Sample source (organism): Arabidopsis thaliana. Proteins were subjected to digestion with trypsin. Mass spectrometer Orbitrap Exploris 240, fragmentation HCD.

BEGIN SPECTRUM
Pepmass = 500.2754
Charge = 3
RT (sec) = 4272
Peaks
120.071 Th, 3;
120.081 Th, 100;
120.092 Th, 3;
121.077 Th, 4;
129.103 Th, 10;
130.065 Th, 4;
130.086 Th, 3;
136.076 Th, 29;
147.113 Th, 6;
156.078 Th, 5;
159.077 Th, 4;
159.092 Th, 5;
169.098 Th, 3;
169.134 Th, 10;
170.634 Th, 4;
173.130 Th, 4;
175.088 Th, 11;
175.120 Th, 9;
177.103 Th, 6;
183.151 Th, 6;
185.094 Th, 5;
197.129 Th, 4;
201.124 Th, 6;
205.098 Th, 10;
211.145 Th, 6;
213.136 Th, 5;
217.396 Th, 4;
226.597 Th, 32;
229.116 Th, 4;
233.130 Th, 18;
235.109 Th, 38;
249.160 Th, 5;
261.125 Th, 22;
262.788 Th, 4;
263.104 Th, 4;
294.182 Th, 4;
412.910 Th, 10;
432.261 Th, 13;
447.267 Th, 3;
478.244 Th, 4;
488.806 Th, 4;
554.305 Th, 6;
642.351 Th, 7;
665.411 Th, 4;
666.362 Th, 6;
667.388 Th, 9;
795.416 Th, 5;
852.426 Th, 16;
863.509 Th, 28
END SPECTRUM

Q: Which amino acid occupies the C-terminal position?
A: Arginine (R).

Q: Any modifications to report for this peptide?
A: None.

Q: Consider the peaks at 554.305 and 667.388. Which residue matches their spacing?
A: The gap equals 113.083 and corresponds to leucine or isoleucine (L/I), which has a residue mass of 113.084.

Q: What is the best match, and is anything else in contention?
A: {"DFPYLPVLEHLR": "near certain"}

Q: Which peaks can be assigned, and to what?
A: Imm-F 120.081 | Imm-Y 136.076 | int. PV-CO 169.134 | y1 175.120 | int. LP-CO 183.151 | int. PV 197.129 | int. LP 211.145 | y3^2 213.136 | int. PY-CO 233.130 | a2 235.109 | int. PY 261.125 | b2 263.104 | y10^3 412.910 | y7^2 432.261 | y8^2 488.806 | y4 554.305 | y5 667.388 | y7 863.509